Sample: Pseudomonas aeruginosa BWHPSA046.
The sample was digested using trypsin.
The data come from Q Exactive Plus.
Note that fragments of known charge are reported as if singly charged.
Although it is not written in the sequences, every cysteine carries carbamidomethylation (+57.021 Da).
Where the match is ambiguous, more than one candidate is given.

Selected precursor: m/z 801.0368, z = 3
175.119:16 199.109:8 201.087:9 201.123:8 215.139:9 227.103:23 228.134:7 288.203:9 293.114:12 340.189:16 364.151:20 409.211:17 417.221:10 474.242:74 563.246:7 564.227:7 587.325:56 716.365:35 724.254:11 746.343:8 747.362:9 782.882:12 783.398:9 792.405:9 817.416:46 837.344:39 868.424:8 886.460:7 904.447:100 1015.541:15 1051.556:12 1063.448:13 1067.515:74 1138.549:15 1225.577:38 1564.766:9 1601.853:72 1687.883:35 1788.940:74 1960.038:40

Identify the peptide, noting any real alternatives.
EAYEACLPELSAYSTELGQNR
Estimated probability: 0.98
Not ruled out: none in contention

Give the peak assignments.
y8 at 904.447, y4 at 474.242, y9 at 1067.515, y5 at 587.325, y7 at 817.416, b7 at 837.344, y11 at 1225.577, y6 at 716.365, internal PE at 227.103, b3 at 364.151, y7^2 at 409.211, internal LPE at 340.189, y1 at 175.119, y10 at 1138.549, b9 at 1063.448, y14^2 at 782.882, internal YE at 293.114, b6 at 724.254, y3 at 417.221, b2 at 201.087, y14 at 1564.766, internal PE-CO at 199.109, internal LS at 201.123, b5 at 564.227

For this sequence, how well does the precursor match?
Theoretical m/z = 801.0374, thus error = -0.7 ppm.

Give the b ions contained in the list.
b2, b3, b5, b6, b7 and b9.